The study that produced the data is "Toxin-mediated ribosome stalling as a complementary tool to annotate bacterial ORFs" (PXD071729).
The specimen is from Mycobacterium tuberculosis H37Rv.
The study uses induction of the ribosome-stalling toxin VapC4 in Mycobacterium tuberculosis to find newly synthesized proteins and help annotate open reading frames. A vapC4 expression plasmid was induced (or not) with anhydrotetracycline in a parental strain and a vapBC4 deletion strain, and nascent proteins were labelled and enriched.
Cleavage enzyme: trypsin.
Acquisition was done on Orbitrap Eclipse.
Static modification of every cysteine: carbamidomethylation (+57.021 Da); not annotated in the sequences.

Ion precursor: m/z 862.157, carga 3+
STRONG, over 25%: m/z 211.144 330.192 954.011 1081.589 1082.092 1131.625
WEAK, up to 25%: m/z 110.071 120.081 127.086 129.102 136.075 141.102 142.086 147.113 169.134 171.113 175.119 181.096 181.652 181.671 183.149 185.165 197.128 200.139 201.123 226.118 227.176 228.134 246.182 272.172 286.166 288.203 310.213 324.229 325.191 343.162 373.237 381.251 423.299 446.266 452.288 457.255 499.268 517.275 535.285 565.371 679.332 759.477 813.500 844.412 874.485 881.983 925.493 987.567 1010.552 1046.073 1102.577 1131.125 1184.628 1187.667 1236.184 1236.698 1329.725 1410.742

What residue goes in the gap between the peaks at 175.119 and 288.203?
Gap 113.084: leucine or isoleucine (L/I), residue mass 113.084.

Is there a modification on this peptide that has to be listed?
The answer is no.

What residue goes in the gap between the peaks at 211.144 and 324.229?
Gap 113.085: leucine or isoleucine (L/I), residue mass 113.084.

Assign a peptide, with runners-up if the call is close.
1. IPIVAAIGSPVRPEGNAEQLNAVLR	almost certain, 99%

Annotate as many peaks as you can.
1082.092 y21^2 iso1 | 1131.625 y22^2 iso1 | 954.011 y18^2 | 1081.589 y21^2 | 211.144 b2 | 1131.125 y22^2 | 183.149 a2 | 1046.073 y20^2 | 1010.552 y19^2 | 175.119 y1 | 1187.667 y23^2 | 310.213 int. PIV | 324.229 b3 | 452.288 int. PIVAA | 881.983 y16^2 | 381.251 int. PIVA | 1410.742 y13 | 565.371 b6 | 1236.184 y24^2 | 925.493 y17^2 | 813.500 y7 | 423.299 b4 | 1184.628 y11 | 288.203 y2

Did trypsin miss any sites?
None.

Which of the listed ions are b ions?
b2, b3, b4 and b6.

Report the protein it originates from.
Possible acyltransferase (Rv3814c, O07809), residues 169 to 193.

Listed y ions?
y1, y2, y7, y11, y13, y16, y17, y18, y19, y20, y21, y22, y23 and y24.